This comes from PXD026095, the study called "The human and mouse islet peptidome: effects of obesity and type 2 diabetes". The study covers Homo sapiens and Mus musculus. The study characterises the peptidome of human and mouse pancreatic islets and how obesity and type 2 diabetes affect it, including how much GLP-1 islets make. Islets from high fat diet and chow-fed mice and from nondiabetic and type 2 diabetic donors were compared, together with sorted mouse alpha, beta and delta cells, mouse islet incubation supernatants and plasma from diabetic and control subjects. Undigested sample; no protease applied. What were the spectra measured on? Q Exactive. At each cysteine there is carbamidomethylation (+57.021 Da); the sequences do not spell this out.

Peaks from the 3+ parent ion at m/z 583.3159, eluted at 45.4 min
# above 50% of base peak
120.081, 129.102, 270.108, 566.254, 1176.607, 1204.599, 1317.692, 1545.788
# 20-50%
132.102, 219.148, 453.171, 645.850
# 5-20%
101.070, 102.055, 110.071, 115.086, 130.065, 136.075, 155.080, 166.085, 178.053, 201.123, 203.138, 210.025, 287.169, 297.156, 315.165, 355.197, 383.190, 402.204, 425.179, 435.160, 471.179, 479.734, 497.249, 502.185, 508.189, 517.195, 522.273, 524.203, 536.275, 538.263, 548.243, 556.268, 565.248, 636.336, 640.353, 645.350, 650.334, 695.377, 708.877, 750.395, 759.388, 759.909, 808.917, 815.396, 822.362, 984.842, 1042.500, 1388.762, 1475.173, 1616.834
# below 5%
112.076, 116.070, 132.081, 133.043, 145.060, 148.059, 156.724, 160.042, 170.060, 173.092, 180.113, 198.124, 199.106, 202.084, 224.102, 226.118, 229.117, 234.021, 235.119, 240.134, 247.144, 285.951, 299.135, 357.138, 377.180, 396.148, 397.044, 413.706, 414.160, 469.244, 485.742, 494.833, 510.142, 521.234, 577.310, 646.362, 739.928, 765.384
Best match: FVKQHLCGPHLVEAL [0.99]
PTMs: only the fixed ones | Monoisotopic mass: 1746.9239 Da | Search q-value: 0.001 | From protein: Insulin-1 (Ins1, P01325) | Location: 25-39 | Protein's organism: Mus musculus
Labelled peaks:
m/z 1204.599: b10
m/z 1317.692: b11
m/z 1545.788: b13
m/z 1176.607: a10
m/z 120.081: Imm-F
m/z 132.102: y1
m/z 219.148: a2
m/z 110.071: Imm-H
m/z 1616.834: b14
m/z 203.138: y2
m/z 708.877: b12(2+)
m/z 650.334: b11-H2O(2+)
m/z 808.917: b14(2+)
m/z 102.055: Imm-E
m/z 640.353: b5
m/z 101.070: Imm-Q
m/z 247.144: b2
m/z 577.310: parent-H2O(3+)
m/z 485.742: b8(2+)
m/z 133.043: Imm-C(cam)